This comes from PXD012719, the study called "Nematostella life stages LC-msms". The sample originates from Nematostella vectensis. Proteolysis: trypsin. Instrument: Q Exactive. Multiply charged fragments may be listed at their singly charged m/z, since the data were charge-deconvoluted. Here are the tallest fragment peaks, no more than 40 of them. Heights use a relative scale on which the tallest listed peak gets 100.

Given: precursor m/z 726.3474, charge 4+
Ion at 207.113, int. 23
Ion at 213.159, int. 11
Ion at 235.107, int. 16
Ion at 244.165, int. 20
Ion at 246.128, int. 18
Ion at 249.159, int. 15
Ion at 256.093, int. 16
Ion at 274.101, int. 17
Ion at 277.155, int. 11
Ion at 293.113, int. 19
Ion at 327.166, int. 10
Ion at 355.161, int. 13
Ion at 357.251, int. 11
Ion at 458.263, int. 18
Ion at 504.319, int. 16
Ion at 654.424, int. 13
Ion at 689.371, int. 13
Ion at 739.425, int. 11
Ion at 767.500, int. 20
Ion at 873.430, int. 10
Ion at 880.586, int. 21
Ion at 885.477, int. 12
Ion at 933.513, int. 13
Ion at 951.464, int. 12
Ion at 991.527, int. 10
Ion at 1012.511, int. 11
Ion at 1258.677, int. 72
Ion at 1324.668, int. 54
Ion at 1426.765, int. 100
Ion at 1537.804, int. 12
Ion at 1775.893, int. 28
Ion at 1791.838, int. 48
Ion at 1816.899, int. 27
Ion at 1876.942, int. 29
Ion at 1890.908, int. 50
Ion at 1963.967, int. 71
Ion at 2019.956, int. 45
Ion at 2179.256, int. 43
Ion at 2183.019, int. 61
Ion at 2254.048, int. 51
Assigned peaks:
m/z 689.37: y5
m/z 951.46: y7 +FD
m/z 1324.67: y10 +PYL
m/z 1791.84: y14
m/z 1890.91: y15 +V
m/z 2019.96: y16 +E
m/z 2183.02: y17 +Y
m/z 2254.05: y18 +A
m/z 274.10: b3 +GDT
m/z 256.09: b3-18
m/z 355.16: b4-18
Possible identities:
1. GDTVLYAYEVSNEHPYLFDLTHYR [0.90]
Mods: none
Chemical formula: C134H188N32O41
Calculated mass: 2901.3610 Da
Precursor mass error: -0.2 ppm
Explained intensity: 36%
Bond coverage: 9 of 23
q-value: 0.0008
Taxon: Nematostella vectensis
Measured neutral mass: 2901.360 Da